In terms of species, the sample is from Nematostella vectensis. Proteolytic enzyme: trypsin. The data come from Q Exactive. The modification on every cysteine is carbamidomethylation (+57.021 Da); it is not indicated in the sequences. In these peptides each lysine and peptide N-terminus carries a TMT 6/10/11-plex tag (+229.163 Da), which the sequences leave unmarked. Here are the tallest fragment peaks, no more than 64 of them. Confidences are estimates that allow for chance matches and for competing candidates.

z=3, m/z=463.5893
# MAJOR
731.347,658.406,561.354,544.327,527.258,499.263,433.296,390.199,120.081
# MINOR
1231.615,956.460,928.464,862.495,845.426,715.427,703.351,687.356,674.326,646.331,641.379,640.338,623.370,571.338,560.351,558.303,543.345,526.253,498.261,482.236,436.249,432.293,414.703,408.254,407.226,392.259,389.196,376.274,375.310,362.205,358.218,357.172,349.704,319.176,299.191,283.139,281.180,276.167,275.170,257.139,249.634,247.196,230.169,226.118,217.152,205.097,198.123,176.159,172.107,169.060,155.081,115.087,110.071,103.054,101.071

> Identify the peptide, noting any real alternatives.
CHFGPQGK 0.99

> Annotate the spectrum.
{"y1": 376.274, "y2": 433.296, "y2 2+": 217.152, "y3": 561.354, "y3 2+": 281.180, "y4": 658.406, "y5": 715.427, "y5 2+": 358.218, "y6": 862.495, "b1": 390.199, "b2": 527.258, "b3": 674.326, "b4": 731.347, "b5 2+": 414.703, "b6": 956.460, "y3-H2O": 543.345, "y3-NH3": 544.327, "y4-NH3": 641.379, "y5-NH3 2+": 349.704, "b4-H2O 2+": 357.172, "a1": 362.205, "a2": 499.263, "a3": 646.331, "a4": 703.351, "a6": 928.464, "int. GP": 155.081, "int. PQ-CO": 198.123, "int. FG": 205.097, "int. PQ": 226.118, "int. GPQ": 283.139, "Imm-Q": 101.071, "Imm-H": 110.071, "Imm-F": 120.081, "whole tag": 230.169}

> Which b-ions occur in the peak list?
b1, b2, b3, b4, b5 and b6.

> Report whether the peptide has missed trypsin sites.
No missed cleavages.

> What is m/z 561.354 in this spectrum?
m/z 561.354 corresponds to y3, i.e. the last 3 residues (QGK), charge 1+.